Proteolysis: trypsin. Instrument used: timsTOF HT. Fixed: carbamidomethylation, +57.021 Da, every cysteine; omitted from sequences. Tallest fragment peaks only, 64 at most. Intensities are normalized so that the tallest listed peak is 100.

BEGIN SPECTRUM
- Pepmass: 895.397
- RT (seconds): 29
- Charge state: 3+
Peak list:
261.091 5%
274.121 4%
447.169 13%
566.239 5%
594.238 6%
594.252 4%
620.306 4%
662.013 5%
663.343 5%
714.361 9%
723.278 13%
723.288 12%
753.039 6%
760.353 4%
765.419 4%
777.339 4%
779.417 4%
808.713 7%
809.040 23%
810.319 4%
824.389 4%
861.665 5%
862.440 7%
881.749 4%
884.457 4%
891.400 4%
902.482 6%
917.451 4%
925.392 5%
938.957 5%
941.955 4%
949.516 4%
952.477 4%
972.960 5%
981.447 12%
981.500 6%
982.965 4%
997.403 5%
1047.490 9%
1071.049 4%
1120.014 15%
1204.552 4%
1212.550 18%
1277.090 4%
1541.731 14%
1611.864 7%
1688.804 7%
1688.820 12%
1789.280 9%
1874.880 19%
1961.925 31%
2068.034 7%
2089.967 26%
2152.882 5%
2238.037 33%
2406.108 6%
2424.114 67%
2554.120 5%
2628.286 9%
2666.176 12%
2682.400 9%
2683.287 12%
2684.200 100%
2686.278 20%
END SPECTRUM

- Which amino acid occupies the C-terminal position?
  Arginine, written R.

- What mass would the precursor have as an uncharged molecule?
  Using (m/z − 1.00728) × 3, the mass is 2683.169 Da.

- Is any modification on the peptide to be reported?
  No.

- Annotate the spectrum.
  765.42 is y_6, 902.48 is y_7, 663.34 is y_10^2, 1541.73 is y_12, 1688.80 is y_13, 1874.88 is y_14, 1961.93 is y_15, 981.45 is y_15^2, 2238.04 is y_17, 2424.11 is y_18, 1212.55 is y_18^2, 1277.09 is y_19^2, 261.09 is b_2, 447.17 is b_3, 594.24 is b_4, 723.28 is b_5, 810.32 is b_6, 884.46 is y_7-H2O, 972.96 is y_15-NH3^2, 2406.11 is y_18-H2O, 566.24 is a_4, 2684.20 is parent

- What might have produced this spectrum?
  MEWFESWFDTPYYHLLYSNR (confidence 99%)

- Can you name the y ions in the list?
  y6, y7, y10, y12, y13, y14, y15, y17, y18 and y19.

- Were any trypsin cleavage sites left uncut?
  None present.